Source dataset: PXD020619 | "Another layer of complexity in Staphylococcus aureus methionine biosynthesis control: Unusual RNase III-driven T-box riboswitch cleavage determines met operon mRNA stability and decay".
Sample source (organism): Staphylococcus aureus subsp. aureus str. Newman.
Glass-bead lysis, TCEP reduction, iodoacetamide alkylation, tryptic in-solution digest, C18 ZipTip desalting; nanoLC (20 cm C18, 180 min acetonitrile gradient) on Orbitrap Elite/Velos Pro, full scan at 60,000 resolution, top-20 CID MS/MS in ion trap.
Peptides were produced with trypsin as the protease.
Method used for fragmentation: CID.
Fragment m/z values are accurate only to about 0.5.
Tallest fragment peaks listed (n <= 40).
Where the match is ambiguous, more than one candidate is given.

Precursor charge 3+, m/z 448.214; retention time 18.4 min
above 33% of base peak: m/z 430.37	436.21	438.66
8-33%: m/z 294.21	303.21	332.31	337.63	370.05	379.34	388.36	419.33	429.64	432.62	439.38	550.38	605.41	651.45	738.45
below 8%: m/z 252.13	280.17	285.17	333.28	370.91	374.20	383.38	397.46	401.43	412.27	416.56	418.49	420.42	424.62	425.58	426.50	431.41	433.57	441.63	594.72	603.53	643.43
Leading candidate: HK[+8.0142]DTDSTMYTK[+8.0142] (0.99)
Calculated monoisotopic mass: 1341.6206 Da | Intensity explained: 29% | Bond coverage: 5 of 10 | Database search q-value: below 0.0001 | Residues whose order the peaks leave open: K2-D5, Y9-K11
Peak assignments:
ion	m/z
y4	550.38
y6	738.45
b5++	303.21
y3	419.33
y5	651.45
b5	605.41
b5-H2O++	294.21
b7-H2O++	388.36
y6++	370.05
b7++	397.46
y10++	603.53
y3 M+1	420.42